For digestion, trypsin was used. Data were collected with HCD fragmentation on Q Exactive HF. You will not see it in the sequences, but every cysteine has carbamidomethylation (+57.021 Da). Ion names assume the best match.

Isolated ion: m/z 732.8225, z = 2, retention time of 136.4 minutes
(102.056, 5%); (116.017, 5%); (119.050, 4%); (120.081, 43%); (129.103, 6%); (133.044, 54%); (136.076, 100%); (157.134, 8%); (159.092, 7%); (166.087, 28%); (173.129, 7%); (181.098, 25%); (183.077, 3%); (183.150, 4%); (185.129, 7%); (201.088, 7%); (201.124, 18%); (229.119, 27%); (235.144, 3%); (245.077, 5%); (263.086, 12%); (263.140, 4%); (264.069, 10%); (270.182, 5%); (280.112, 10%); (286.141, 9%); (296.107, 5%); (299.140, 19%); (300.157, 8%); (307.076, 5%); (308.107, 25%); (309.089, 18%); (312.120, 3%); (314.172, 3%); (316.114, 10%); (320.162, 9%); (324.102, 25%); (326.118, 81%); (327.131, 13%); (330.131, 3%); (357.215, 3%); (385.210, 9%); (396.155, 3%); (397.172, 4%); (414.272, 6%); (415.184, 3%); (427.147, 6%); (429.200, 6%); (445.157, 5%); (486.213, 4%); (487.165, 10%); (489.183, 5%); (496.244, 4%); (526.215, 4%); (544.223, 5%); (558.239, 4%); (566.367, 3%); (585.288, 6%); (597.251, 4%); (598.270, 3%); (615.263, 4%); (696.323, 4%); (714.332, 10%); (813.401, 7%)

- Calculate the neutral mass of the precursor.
  Multiplying (m/z − 1.00728) by 2 gives a neutral mass of 1463.630 Da.

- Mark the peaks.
  102.06 = immonium E | 120.08 = immonium F | 133.04 = immonium C(cam) | 136.08 = immonium Y | 166.09 = y1 | 183.08 = internal-EA-H2O | 201.09 = internal-EA | 201.12 = a2 | 229.12 = b2 | 235.14 = internal-VY-CO | 245.08 = internal-ED | 263.14 = internal-VY | 270.18 = internal-LGV | 286.14 = internal-DLG | 296.11 = internal-YC-CO | 300.16 = b3 | 308.11 = y2-H2O | 312.12 = internal-EAE-H2O | 316.11 = internal-AED | 320.16 = internal-GVY | 324.10 = internal-YC | 326.12 = y2 | 330.13 = internal-EAE | 385.21 = internal-DLGV | 415.18 = internal-EDLG | 429.20 = b4 | 445.16 = internal-EAED | 487.17 = internal-YYC | 489.18 = y3 | 526.22 = b5-H2O | 544.22 = b5 | 696.32 = b7-H2O | 714.33 = b7 | 813.40 = b8

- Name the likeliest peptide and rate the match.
  VEAEDLGVYYCF
Chance of being right: 99%
Other contenders: nothing close

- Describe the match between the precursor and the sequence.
  We calculate m/z 732.8212, so the error is +1.7 ppm.

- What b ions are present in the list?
  b2, b3, b4, b5, b7 and b8.

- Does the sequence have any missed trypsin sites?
  None present.